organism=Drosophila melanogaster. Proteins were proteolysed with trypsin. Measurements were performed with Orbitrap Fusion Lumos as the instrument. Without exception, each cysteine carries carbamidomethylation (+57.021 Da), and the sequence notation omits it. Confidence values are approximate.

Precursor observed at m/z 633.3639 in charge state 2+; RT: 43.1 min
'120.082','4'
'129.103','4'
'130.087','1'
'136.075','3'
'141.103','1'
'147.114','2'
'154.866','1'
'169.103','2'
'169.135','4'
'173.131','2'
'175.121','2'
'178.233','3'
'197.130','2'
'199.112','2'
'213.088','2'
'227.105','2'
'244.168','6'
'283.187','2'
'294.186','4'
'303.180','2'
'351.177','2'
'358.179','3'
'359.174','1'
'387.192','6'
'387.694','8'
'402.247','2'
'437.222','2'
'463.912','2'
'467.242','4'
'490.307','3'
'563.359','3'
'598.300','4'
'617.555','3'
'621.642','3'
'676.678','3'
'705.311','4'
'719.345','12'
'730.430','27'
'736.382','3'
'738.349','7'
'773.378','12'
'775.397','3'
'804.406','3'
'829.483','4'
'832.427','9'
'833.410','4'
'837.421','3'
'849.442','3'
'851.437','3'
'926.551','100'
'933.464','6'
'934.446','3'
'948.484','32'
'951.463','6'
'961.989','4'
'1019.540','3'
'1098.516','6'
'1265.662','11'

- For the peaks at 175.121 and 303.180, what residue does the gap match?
  Peak-to-peak difference 128.059; matches glutamine (Q), residue mass 128.059.

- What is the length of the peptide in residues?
  11 amino acid residues.

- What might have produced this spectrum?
  EPIPVSQLVQR
P(correct): 0.99

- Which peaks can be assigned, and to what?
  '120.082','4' ?
'129.103','4' ?
'130.087','1' ?
'136.075','3' ?
'141.103','1' ?
'147.114','2' ?
'154.866','1' ?
'169.103','2' ?
'169.135','4' ?
'173.131','2' ?
'175.121','2' y1
'178.233','3' ?
'197.130','2' ?
'199.112','2' a2
'213.088','2' ?
'227.105','2' b2
'244.168','6' ?
'283.187','2' ?
'294.186','4' ?
'303.180','2' y2
'351.177','2' ?
'358.179','3' ?
'359.174','1' ?
'387.192','6' ?
'387.694','8' ?
'402.247','2' y3
'437.222','2' ?
'463.912','2' ?
'467.242','4' ?
'490.307','3' ?
'563.359','3' ?
'598.300','4' ?
'617.555','3' ?
'621.642','3' ?
'676.678','3' ?
'705.311','4' ?
'719.345','12' ?
'730.430','27' y6
'736.382','3' ?
'738.349','7' ?
'773.378','12' ?
'775.397','3' ?
'804.406','3' ?
'829.483','4' y7
'832.427','9' ?
'833.410','4' ?
'837.421','3' ?
'849.442','3' ?
'851.437','3' ?
'926.551','100' y8
'933.464','6' ?
'934.446','3' ?
'948.484','32' ?
'951.463','6' ?
'961.989','4' ?
'1019.540','3' ?
'1098.516','6' ?
'1265.662','11' ?

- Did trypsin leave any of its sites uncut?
  The peptide contains none.